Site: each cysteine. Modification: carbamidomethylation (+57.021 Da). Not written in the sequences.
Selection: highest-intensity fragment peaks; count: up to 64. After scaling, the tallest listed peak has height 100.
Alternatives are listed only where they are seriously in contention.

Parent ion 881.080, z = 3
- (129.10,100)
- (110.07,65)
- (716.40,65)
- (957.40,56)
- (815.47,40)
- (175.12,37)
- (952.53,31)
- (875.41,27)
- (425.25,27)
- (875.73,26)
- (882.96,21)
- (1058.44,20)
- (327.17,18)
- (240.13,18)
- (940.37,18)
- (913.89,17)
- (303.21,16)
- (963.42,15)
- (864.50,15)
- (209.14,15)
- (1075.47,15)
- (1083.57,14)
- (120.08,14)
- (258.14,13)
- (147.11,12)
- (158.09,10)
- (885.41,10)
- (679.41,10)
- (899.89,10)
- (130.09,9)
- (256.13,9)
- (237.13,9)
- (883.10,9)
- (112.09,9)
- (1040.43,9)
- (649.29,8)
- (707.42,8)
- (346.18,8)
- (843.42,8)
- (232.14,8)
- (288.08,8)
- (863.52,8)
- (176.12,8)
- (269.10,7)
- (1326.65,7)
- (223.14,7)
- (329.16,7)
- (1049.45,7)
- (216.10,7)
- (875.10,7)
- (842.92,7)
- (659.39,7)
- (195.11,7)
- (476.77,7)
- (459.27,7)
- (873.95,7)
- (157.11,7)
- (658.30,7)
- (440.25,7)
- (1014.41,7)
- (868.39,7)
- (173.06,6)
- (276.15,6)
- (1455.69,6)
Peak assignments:
y1+ 175.12
y2+ 232.14
y3+ 346.18
y4+ 459.27
y6+ 659.39
y7+ 716.40
y8+ 815.47
y9+ 952.53
y9++ 476.77
y10+ 1083.57
y12+ 1326.65
y13+ 1455.69
y15++ 842.92
b10+ 957.40
b11+ 1058.44
b13++ 658.30
b17++ 913.89
b18++ 963.42
y1-NH3+ 158.09
y3-NH3+ 329.16
b10-NH3+ 940.37
b11-H2O+ 1040.43
b13-H2O++ 649.29
precursor-NH3+++ 875.41
int GD 173.06
int HV-CO 209.14
int TN 216.10
int HV 237.13
int KE-H2O 240.13
int KE 258.14
int MH 269.10
immonium H 110.07
immonium R-NH3 112.09
y15++ 13C 843.42
Top hit: RGATNTSN[Ammonia-loss]GDTKENEMHVGSLLNGR - 35%; RGATN[Ammonia-loss]TSNGDTKENEMHVGSLLNGR - 35%
The doubt is over which residue is modified.
Observed mass: 2640.218 Da

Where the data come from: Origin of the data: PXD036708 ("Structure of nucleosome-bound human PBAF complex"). Sample from Homo sapiens. Sample details: strain: Expi293F; material: purified recombinant PBAF complex bound to acetylated nucleosome; treatment: DSS cross-linking with ADP-BeF3. The sample was digested using trypsin. Tandem mass spectra were obtained on Q Exactive by means of HCD fragmentation.